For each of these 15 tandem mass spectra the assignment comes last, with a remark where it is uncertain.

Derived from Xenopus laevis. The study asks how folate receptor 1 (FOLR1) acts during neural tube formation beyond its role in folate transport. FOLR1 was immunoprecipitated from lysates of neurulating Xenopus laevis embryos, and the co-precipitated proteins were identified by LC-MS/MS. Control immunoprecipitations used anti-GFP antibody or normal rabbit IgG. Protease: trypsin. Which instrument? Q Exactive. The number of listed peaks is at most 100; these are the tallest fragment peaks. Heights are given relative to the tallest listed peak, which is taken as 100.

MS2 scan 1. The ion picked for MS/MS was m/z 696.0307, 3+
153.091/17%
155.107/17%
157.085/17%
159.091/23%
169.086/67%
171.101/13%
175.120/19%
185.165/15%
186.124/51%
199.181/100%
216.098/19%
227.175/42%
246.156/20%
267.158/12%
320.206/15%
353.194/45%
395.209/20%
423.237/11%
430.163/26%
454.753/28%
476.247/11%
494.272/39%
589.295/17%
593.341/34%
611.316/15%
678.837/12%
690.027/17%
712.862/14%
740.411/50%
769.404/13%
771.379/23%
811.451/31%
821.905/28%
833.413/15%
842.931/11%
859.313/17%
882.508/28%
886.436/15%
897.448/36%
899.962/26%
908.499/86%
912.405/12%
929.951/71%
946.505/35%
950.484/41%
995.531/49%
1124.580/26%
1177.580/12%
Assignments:
ion	m/z
y1 +R	175.120
y4 +YGV	494.272
y8	908.499
y8 2+	454.753
y9 +S	995.531
b7 2+	395.209
b8 +P	886.436
b11 +FGS	1177.580
b11 2+	589.295
b7-H2O	771.379
b17-H2O 2+	897.448
precursor-NH3 3+	690.027
Putative peptide: ESGIKHHPFGSIPFGYGVR as its M+1 isotope - 0.45
Neutral mass: 2085.070 Da (M+1 peak)

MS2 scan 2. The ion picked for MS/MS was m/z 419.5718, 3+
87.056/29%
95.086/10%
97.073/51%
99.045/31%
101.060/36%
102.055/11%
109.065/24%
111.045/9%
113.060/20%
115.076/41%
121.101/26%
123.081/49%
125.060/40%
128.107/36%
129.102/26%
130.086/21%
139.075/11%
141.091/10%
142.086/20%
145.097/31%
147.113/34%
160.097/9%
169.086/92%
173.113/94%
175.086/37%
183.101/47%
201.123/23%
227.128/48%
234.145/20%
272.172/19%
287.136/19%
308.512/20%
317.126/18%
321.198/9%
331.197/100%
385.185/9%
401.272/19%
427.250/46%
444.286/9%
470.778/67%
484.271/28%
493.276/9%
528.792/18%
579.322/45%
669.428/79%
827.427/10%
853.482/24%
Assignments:
ion	m/z
y1 +K	147.113
y2 +S	234.145
y3 +P	331.197
y4 +I	444.286
y6 +PK	669.428
y8 2+ +NW[+15.9949]	493.276
y9 2+ +A	528.792
y10 2+ +T	579.322
b2 +VT	201.123
y1-H2O	129.102
y1-NH3	130.086
y4-NH3	427.250
y7-H2O	853.482
y8-H2O 2+	484.271
internal TAN	287.136
immonium N	87.056
Putative peptide: VTANW[+15.9949]PKIPSK - 0.75
Neutral mass: 1255.694 Da

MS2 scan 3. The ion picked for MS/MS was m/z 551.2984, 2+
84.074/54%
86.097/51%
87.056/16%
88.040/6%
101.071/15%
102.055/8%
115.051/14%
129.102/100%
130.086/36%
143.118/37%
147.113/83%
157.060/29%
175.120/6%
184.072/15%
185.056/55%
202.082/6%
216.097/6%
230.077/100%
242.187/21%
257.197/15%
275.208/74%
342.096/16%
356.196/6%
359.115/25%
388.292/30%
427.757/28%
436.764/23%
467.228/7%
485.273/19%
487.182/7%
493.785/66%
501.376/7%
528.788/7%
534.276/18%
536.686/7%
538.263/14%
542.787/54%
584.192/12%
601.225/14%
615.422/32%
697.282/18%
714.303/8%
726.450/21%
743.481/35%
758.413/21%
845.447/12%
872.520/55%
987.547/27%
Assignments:
ion	m/z
y1 +K	147.113
y2 +K	275.208
y3 +L	388.292
y4 +I	501.376
y5 +N	615.422
y6 +Q	743.481
y7 +E	872.520
y7 2+	436.764
y8 2+ +N	493.785
b2 +N[+0.9840]N	230.077
b4 +EQ	487.182
b5 +N	601.225
b6 +I	714.303
y1-H2O	129.102
y1-NH3	130.086
y2-H2O	257.197
y6-NH3	726.450
y7-H2O 2+	427.757
y8-NH3 2+	485.273
b3-NH3	342.096
b5-NH3	584.192
b6-NH3	697.282
a1	88.040
a2	202.082
precursor-NH3 2+	542.787
internal LK	242.187
internal QNI	356.196
immonium L/I	86.097
immonium N	87.056
immonium Q	101.071
immonium E	102.055
Putative peptide: N[+0.9840]NEQNILKK - 0.60; NN[+0.9840]EQNILKK - 0.35
Neutral mass: 1100.582 Da

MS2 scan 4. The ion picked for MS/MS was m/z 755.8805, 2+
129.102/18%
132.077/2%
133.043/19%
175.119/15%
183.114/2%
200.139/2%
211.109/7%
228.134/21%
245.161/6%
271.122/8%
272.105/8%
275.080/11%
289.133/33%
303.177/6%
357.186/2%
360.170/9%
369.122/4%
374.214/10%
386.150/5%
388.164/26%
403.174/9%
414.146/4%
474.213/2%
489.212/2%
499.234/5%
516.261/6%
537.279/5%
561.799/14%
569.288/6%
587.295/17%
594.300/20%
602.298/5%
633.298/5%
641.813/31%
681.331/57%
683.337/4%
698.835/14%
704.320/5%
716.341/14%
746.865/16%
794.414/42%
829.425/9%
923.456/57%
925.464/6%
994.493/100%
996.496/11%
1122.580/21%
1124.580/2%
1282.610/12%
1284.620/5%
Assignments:
ion	m/z
y1 +R	175.119
y2 +Q	303.177
y3 +A	374.214
y4 +Y	537.279
y5 +G	594.300
y6 +S	681.331
y7 +I	794.414
y8 +E	923.456
y9 +A	994.493
y10 +K	1122.580
y10 2+	561.799
y11 +C[+57.0215]	1282.610
y11 2+	641.813
y12 2+ +N	698.835
b2 +LN	228.134
b3 +C[+57.0215]	388.164
b4 +K	516.261
b5 +A	587.295
b6 +E	716.341
b7 +I	829.425
y3-NH3	357.186
y11-NH3 2+	633.298
b2-NH3	211.109
b4-NH3	499.234
b5-H2O	569.288
a2	200.139
a3	360.170
precursor-NH3 2+	746.865
internal NC[+57.0215]	275.080
internal C[+57.0215]K	289.133
internal NC[+57.0215]K	403.174
internal NC[+57.0215]KA	474.213
internal C[+57.0215]KAE	489.212
immonium C(cam)	133.043
Putative peptide: LNC[+57.0215]KAEISGYAQR as its M+1 isotope - 0.99
Formula: C63H104N20O21S; Calculated monoisotopic mass: 1508.7406 Da; Explained intensity: 87%; Neutral mass: 1509.746 Da (M+1 peak)

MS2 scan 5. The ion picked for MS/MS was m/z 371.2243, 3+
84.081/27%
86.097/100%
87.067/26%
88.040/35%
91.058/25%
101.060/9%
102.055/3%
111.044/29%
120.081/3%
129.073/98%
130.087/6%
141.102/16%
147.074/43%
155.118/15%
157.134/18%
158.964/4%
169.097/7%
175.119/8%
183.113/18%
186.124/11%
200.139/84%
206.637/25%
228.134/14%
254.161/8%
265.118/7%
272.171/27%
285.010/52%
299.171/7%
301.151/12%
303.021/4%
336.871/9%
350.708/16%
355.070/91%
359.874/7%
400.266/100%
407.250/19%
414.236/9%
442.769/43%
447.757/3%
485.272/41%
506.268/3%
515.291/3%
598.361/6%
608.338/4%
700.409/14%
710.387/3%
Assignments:
ion	m/z
y3 +PRK	400.266
y4 +D	515.291
y5 +K[+57.0215]	700.409
y5 2+	350.708
y6 2+ +I	407.250
y7 2+ +A	442.769
b2 +NI	228.134
b3 +A	299.171
y1-NH3	130.087
a2	200.139
internal IK[+57.0215]D	414.236
internal AIK[+57.0215]D	485.272
immonium K-NH3	84.081
immonium L/I	86.097
immonium D	88.040
Putative peptide: NIAIK[+57.0215]DPRK - 0.75
Neutral mass: 1110.651 Da

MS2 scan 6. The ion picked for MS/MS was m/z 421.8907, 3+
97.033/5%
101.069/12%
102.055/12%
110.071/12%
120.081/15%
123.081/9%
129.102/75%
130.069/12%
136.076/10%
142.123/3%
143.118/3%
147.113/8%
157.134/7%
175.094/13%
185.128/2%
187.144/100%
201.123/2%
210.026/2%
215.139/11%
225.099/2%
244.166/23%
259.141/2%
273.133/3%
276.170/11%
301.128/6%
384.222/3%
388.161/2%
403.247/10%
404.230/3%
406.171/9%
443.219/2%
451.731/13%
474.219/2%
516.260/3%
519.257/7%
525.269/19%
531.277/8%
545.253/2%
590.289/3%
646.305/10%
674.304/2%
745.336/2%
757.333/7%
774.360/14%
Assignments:
ion	m/z
y1 +K	147.113
y2 +P	244.166
y5 +EGT	531.277
y6 +N[+0.9840]	646.305
y7 +Q	774.360
y8 2+ +K	451.731
y9 2+ +F	525.269
b2 +TI	215.139
y1-H2O	129.102
y4-H2O	384.222
y7-NH3	757.333
y8-NH3 2+	443.219
y9-H2O 2+	516.260
a2	187.144
internal FK	276.170
internal FKQ	404.230
internal FKQN[+0.9840]	519.257
immonium E	102.055
immonium F	120.081
Putative peptide: TIFKQN[+0.9840]EGTPK - 0.98
Formula: C56H90N14O19; Calculated monoisotopic mass: 1262.6507 Da; Precursor error: -0.3 ppm; Explained intensity: 71%; Neutral mass: 1262.650 Da

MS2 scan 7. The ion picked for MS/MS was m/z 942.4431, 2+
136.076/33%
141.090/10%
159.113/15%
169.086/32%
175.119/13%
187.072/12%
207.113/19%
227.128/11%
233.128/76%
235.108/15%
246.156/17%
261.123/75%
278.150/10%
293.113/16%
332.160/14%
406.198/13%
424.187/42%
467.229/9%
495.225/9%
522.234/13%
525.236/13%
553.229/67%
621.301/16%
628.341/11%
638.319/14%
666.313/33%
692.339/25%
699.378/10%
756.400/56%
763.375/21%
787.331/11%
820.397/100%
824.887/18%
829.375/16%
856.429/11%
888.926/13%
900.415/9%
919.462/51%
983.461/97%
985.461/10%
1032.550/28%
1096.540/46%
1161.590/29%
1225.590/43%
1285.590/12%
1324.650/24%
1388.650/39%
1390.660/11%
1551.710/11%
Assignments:
ion	m/z
y1 +R	175.119
y2 +A	246.156
y4 +M[+15.9949]E	522.234
y5 +V	621.301
y6 +A	692.339
y7 +A	763.375
y8 +G	820.397
y9 +Y	983.461
y10 +L	1096.540
y11 +E	1225.590
y12 +Y	1388.650
y13 +Y	1551.710
y14 2+ +P	824.887
b2 +YA	235.108
b3 +P	332.160
b4 +Y	495.225
b6 +YE	787.331
b7 +L	900.415
y6-CH4SO	628.341
y7-CH4SO	699.378
y8-CH4SO	756.400
y9-CH4SO	919.462
y10-CH4SO	1032.550
y11-CH4SO	1161.590
y12-CH4SO	1324.650
a2	207.113
a4	467.229
internal PY-CO	233.128
internal PY	261.123
internal YE	293.113
internal YEL	406.198
internal PYY	424.187
internal PYYE	553.229
internal PYYEL	666.313
internal PYYELY	829.375
immonium Y	136.076
Putative peptide: YAPYYELYGAAVM[+15.9949]EAR as its M+1 isotope - 0.99
Formula: C87H123N19O26S; Calculated monoisotopic mass: 1881.8607 Da; Explained intensity: 87%; Neutral mass: 1882.872 Da (M+1 peak)

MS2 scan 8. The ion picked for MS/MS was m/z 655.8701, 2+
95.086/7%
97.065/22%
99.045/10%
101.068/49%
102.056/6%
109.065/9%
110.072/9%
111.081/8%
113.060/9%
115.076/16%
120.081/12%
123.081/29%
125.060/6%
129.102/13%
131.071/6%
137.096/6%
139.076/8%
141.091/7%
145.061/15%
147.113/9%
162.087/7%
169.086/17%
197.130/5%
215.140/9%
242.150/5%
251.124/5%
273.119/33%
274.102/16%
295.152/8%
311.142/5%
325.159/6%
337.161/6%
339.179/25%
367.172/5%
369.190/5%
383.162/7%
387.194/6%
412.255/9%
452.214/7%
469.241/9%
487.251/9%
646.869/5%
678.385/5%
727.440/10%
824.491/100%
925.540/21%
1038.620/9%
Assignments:
ion	m/z
y1 +K	147.113
y6	727.440
y7 +P	824.491
y8 +T	925.540
y9 +L	1038.620
b2 +SG	145.061
b3 +Q	273.119
b5 +LT	487.251
y1-H2O	129.102
b5-H2O	469.241
precursor-H2O 2+	646.869
internal PPQ[+0.9840]IQL	678.385
Putative peptide: SGQLTPPQ[+0.9840]IQLK - 0.55; SGQLTPPQIQ[+0.9840]LK - 0.40
Neutral mass: 1309.726 Da

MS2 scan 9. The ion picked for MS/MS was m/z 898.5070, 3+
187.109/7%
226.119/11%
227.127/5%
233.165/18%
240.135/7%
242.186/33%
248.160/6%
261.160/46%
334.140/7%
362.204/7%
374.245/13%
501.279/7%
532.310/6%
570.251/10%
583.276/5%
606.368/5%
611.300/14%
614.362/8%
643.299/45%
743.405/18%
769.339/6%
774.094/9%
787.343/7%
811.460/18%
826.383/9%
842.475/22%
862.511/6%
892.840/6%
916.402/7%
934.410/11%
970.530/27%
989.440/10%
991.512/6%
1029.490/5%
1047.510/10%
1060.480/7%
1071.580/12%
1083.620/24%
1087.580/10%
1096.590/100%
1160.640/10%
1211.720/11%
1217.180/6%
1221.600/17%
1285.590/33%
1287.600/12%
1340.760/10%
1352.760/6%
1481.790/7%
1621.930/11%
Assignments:
ion	m/z
y5	501.279
y6 +I	614.362
y7 +E	743.405
y8 +V	842.475
y9 +Q	970.530
y10 +L	1083.620
y11 +K	1211.720
y11 2+	606.368
y12 +E	1340.760
y15 +PAI	1621.930
y15 2+	811.460
b2 +FL	261.160
b3 +L	374.245
b9	1071.580
b12 +PAI	1352.760
b13 +E	1481.790
y20-NH3 2+	1087.580
a2	233.165
internal AGP	226.119
internal PTQNE	570.251
Putative peptide: FLLKPTQNEPAIEKLQVEITAGPR as its M+1 isotope - 0.90
Formula: C122H202N32O36; Calculated monoisotopic mass: 2691.4960 Da; Explained intensity: 41%; Neutral mass: 2692.499 Da (M+1 peak)

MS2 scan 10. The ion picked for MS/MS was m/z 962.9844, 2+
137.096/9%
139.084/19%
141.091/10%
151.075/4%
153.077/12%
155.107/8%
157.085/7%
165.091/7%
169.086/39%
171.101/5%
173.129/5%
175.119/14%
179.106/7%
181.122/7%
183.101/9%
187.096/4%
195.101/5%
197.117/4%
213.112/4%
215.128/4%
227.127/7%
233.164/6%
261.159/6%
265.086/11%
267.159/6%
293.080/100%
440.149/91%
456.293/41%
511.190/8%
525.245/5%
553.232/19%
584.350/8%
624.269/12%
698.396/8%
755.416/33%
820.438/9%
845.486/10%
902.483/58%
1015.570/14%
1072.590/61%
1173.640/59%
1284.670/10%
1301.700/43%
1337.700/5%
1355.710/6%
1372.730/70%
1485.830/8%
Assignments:
ion	m/z
y1 +R	175.119
y4 +PAL	456.293
y5 +Q	584.350
y6 +N	698.396
y7 +G	755.416
y8 +F	902.483
y9 +I	1015.570
y10 +G	1072.590
y11 +T	1173.640
y12 +Q	1301.700
y13 +A	1372.730
y14 +I	1485.830
b2 +M[+31.9898]E	293.080
b3 +F	440.149
b4 +I	553.232
b5 +A	624.269
y12-NH3	1284.670
y13-NH3	1355.710
a2	265.086
internal FI-CO	233.164
internal FI	261.159
Putative peptide: M[+31.9898]EFIAQTGIFGNQPALR - 0.85
Formula: C85H133N23O26S; Calculated monoisotopic mass: 1923.9513 Da; Precursor error: +1.5 ppm; Explained intensity: 76%; Neutral mass: 1923.954 Da

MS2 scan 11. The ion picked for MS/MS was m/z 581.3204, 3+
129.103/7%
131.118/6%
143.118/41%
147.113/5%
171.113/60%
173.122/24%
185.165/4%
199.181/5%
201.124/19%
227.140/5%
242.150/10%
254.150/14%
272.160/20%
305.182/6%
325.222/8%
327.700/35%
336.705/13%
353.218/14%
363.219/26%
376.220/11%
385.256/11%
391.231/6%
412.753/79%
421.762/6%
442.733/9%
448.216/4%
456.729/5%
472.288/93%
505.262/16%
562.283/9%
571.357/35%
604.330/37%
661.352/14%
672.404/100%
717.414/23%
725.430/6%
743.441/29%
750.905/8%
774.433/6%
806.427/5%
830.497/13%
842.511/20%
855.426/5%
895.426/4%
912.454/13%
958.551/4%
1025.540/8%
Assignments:
ion	m/z
y1 +K	147.113
y3 +SA	305.182
y4 +A	376.220
y5 +E	505.262
y6 +V	604.330
y7 +I	717.414
y8 +L	830.497
y10 +GA	958.551
y14 2+	750.905
b2 +LQ	242.150
b8	912.454
b8 2+	456.729
b9 +L	1025.540
y1-H2O	129.103
y2-NH3	201.124
y15-NH3 2+	806.427
b8-NH3	895.426
b8-NH3 2+	448.216
Putative peptide: LQNK[+57.0215]DQGALIVEASAK - 0.55; LQNKD[+57.0215]QGALIVEASAK - 0.10; [+57.0215]-LQNKDQGALIVEASAK - 0.05
Neutral mass: 1740.939 Da

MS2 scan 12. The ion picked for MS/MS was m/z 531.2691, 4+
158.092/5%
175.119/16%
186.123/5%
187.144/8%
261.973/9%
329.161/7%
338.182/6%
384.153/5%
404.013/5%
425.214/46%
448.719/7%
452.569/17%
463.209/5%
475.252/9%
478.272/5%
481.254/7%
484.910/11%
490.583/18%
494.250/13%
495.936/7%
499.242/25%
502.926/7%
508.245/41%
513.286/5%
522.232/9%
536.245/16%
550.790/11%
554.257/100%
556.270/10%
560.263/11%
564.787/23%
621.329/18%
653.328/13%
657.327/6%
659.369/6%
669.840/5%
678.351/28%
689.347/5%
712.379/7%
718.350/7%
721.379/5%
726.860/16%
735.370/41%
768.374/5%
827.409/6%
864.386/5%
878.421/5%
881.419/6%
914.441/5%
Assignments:
ion	m/z
y1 +R	175.119
y2 +Y	338.182
y3 +S	425.214
y4 +E	554.257
y5 +V	653.328
y7 +NN	881.419
b7	878.421
b8 2+ +H	508.245
b9 2+ +I	564.787
b10 2+ +L	621.329
b11 2+ +N	678.351
b11 3+	452.569
b12 2+ +N	735.370
b12 3+	490.583
y1-NH3	158.092
y4-H2O	536.245
y7-NH3	864.386
b8-H2O 2+	499.242
b9-NH3 2+	556.270
b11-NH3 2+	669.840
b12-NH3 2+	726.860
Putative peptide: [+57.0215]-NKNAQHQHILNNVESYR - 0.45; NKNAQH[+57.0215]QHILNNVESYR - 0.15; NK[+57.0215]NAQHQHILNNVESYR - 0.10
Neutral mass: 2121.047 Da

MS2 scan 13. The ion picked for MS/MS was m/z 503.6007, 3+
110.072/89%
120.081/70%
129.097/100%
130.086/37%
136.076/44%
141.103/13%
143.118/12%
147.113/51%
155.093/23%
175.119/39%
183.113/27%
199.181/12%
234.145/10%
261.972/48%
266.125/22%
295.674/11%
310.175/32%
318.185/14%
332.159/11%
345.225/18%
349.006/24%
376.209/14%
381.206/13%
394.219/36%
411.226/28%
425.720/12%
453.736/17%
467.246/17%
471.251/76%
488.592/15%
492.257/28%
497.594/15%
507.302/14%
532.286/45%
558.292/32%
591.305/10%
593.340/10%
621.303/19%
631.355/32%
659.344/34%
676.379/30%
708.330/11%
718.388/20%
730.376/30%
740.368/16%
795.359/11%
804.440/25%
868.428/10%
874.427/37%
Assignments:
ion	m/z
y1 +K	147.113
y2 +Y	310.175
y3 +T	411.226
y4 +F	558.292
y5 +T	659.344
y6 +A	730.376
y8 +GS	874.427
b3 +AKH[+57.0215]	394.219
b4 +L	507.302
b5 2+ +Q	318.185
y1-NH3	130.086
b2-NH3	183.113
b3-H2O	376.209
b7-H2O 2+	381.206
b9-H2O 2+	467.246
b11-H2O 2+	591.305
precursor-H2O 3+	497.594
immonium H	110.072
immonium F	120.081
immonium Y	136.076
Putative peptide: AKH[+57.0215]LQGSATFTYK - 0.35; [+57.0215]-AKHLQGSATFTYK - 0.25; AK[+57.0215]HLQGSATFTYK - 0.15
Neutral mass: 1507.780 Da

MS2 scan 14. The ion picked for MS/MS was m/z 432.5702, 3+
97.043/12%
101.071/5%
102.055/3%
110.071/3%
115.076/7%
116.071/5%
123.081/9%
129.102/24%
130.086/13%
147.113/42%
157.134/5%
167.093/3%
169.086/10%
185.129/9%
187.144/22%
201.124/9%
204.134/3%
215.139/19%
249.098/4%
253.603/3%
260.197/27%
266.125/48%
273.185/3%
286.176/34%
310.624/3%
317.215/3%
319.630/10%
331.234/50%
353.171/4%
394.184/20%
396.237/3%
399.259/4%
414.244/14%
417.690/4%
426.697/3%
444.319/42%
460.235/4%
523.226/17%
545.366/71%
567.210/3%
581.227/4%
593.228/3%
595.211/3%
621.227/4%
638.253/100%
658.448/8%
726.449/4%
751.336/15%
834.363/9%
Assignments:
ion	m/z
y1 +K	147.113
y2 +L	260.197
y3 +A	331.234
y4 +L	444.319
y5 +T	545.366
y5 2+	273.185
y6 +I	658.448
b2 +[+57.0215]-AH	266.125
b3 +Q	394.184
b4 +E	523.226
b5 +D	638.253
b5 2+	319.630
b6 +I	751.336
b7 2+ +T	426.697
y1-H2O	129.102
y1-NH3	130.086
b4-NH3 2+	253.603
b5-NH3	621.227
b5-H2O 2+	310.624
b7-H2O 2+	417.690
a1	101.071
internal LA-CO	157.134
internal LA	185.129
internal IT-CO	187.144
internal IT	215.139
internal TLA	286.176
internal ITLA	399.259
immonium E	102.055
immonium H	110.071
Putative peptide: [+57.0215]-AHQEDITLALK - 0.40; AH[+57.0215]QEDITLALK - 0.35
Neutral mass: 1294.689 Da

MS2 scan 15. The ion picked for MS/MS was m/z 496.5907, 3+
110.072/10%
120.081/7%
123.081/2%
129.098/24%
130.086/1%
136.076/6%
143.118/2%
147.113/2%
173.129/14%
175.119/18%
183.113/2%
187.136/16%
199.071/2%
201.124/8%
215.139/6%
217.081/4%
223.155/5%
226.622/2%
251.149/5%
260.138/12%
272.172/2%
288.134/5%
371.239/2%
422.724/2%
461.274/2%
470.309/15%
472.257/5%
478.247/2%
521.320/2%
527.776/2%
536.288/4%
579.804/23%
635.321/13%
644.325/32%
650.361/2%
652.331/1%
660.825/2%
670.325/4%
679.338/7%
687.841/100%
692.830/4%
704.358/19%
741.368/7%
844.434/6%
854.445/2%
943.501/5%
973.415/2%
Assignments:
ion	m/z
y1 +R	175.119
y4 +AFK	521.320
y5 +E	650.361
y6 +H[+57.0215]	844.434
y6 2+	422.724
y7 2+ +V	472.257
y8 2+ +Q	536.288
y9 2+ +S	579.804
y11 2+ +SE	687.841
b2 +LS	201.124
b6	644.325
y8-NH3 2+	527.776
y10-H2O 2+	635.321
b2-H2O	183.113
a2	173.129
internal SE-H2O	199.071
internal SE	217.081
immonium H	110.072
immonium F	120.081
Putative peptide: LSESQVH[+57.0215]EAFKR - 0.75
Neutral mass: 1486.750 Da